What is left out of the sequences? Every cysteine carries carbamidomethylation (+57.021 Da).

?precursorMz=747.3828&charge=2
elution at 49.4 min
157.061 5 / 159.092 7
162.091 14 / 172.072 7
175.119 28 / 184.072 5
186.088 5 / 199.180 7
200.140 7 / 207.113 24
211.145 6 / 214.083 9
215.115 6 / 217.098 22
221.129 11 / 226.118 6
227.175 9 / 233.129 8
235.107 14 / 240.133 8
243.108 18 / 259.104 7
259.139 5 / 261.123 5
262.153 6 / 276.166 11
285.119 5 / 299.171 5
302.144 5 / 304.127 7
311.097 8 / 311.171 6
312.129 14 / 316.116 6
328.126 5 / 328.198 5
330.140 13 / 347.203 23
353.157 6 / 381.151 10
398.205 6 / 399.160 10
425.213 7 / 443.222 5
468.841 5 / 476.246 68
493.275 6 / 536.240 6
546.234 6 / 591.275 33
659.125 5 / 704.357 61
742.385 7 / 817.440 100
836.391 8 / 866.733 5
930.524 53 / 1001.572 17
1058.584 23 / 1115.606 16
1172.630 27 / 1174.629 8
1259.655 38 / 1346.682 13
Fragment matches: 172.072 (GGG internal), 175.119 (y1), 186.088 (GGA internal), 199.180 (IL-CO internal), 207.113 (a2), 217.098 (b2-H2O), 227.175 (IL internal), 235.107 (b2), 243.108 (GGGA internal), 259.104 (SGGG internal), 259.139 (y2-NH3), 276.166 (y2), 299.171 (GGAI internal), 304.127 (b3-H2O), 316.116 (DEA internal), 347.203 (y3), 476.246 (y4), 546.234 (b7-H2O), 591.275 (y5), 704.357 (y6), 817.440 (y7), 930.524 (y8), 1058.584 (y10), 1115.606 (y11), 1172.630 (y12), 1259.655 (y13), 1346.682 (y14)
Proposed peptides:
  FSSGGGAILLDEATR, probability 99%
Modifications: none
Molecular formula: C64H104N18O23
Precursor error: -0.8 ppm
Explained intensity: 70%
Backbone bonds with an ion: 13 of 14
Source protein: DUF2252 domain-containing protein (MMYC01_208660, A0A175VU96)
Neutral mass: 1492.751 Da

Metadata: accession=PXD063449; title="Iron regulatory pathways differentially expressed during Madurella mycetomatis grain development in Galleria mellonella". The sample derives from Madurella mycetomatis. The protein sample was treated with trypsin for digestion. Fragment spectra were generated by HCD and measured on Q Exactive.